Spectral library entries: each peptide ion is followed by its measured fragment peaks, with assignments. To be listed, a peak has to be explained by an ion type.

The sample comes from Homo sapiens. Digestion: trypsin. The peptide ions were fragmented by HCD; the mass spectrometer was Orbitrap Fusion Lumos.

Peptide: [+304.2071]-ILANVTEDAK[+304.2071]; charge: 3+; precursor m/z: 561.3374
305.214 ... 11.8 intact tag
418.298 ... 29.3 b1
451.320 ... 62.7 y1
522.357 ... 44.2 y2
531.382 ... 41.2 b2
602.419 ... 41.1 b3
637.384 ... 42.2 y3
716.462 ... 100.0 b4
766.426 ... 21.5 y4
815.529 ... 16.3 b5
867.474 ... 14.3 y5
Confidence in the match: 0.99

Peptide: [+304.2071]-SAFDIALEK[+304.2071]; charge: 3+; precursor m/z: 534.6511
120.081 ... 6.5 immonium F
157.133 ... 5.1 int. IA-CO
185.128 ... 1.9 int. IA
201.123 ... 2.2 int. DI-CO
215.139 ... 4.1 int. LE-CO
229.118 ... 1.8 int. DI
243.133 ... 1.6 int. LE
263.102 ... 2.6 int. FD
281.679 ... 4.1 y2-H2O++
305.214 ... 7.7 intact tag
334.139 ... 1.9 int. AFD
392.245 ... 3.6 b1
451.320 ... 54.2 y1
463.283 ... 9.6 b2
562.351 ... 5.7 y2-H2O
580.362 ... 44.5 y2
610.351 ... 5.2 b3
693.446 ... 16.5 y3
725.379 ... 100.0 b4
764.483 ... 8.4 y4
810.472 ... 1.9 a5
838.463 ... 17.9 b5
881.501 ... 1.6 a6
909.500 ... 21.0 b6
Confidence in the match: 0.99

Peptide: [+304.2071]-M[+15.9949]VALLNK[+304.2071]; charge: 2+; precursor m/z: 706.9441
305.214 ... 6.2 intact tag
433.310 ... 8.3 y1-H2O
451.320 ... 11.2 y1
452.250 ... 5.9 b1
487.320 ... 3.5 b2-CH4SO
548.337 ... 1.4 y2-NH3
551.318 ... 2.9 b2
558.358 ... 5.9 b3-CH4SO
565.364 ... 11.4 y2
622.356 ... 4.9 b3
671.442 ... 6.3 b4-CH4SO
674.945 ... 100.0 p-CH4SO++
678.447 ... 8.8 y3
697.934 ... 1.5 p-H2O++
735.440 ... 5.8 b4
784.526 ... 7.1 b5-CH4SO
791.531 ... 6.6 y4
848.524 ... 4.1 b5
862.569 ... 8.0 y5
898.568 ... 3.9 b6-CH4SO
961.637 ... 5.6 y6
962.567 ... 2.6 b6
Confidence in the match: 0.99

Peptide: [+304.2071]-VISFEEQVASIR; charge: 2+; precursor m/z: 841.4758
120.081 ... 5.8 immonium F
175.119 ... 23.9 y1
271.176 ... 3.8 y2-NH3
288.202 ... 4.1 y2
305.214 ... 18.6 intact tag
358.208 ... 6.5 y3-NH3
375.235 ... 4.2 y3
376.288 ... 28.5 a1
404.283 ... 71.5 b1
446.272 ... 8.2 y4
517.367 ... 26.0 b2
545.341 ... 5.4 y5
604.399 ... 11.8 b3
673.399 ... 22.8 y6
733.456 ... 3.6 b4-H2O
751.467 ... 11.5 b4
802.441 ... 27.2 y7
832.472 ... 14.2 p-H2O++
852.516 ... 3.5 a5
880.510 ... 21.3 b5
931.486 ... 7.2 y8
1009.553 ... 17.0 b6
1078.552 ... 18.5 y9
1137.611 ... 19.6 b7
1147.576 ... 3.4 y10-H2O
1165.584 ... 56.2 y10
1236.679 ... 11.2 b8
1260.658 ... 3.9 y11-H2O
1278.669 ... 100.0 y11
1307.717 ... 9.4 b9
1376.737 ... 6.9 b10-H2O
Confidence in the match: 0.99

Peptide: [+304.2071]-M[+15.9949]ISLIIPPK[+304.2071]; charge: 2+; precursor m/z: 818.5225
305.214 ... 11.2 intact tag
451.320 ... 25.9 y1
452.250 ... 7.1 b1
501.336 ... 3.8 b2-CH4SO
548.373 ... 21.0 y2
565.334 ... 5.5 b2
588.370 ... 5.0 b3-CH4SO
627.414 ... 2.6 y3-H2O
645.426 ... 100.0 y3
652.367 ... 5.8 b3
701.453 ... 14.9 b4-CH4SO
737.455 ... 1.9 a4
747.440 ... 2.2 b4-H2O
758.509 ... 13.0 y4
765.450 ... 14.9 b4
786.523 ... 30.6 p-CH4SO++
814.536 ... 25.7 b5-CH4SO
850.540 ... 2.3 a5
871.595 ... 3.1 y5
878.534 ... 26.9 b5
927.620 ... 28.7 b6-CH4SO
991.617 ... 27.1 b6
1071.713 ... 2.0 y7
Confidence in the match: 0.99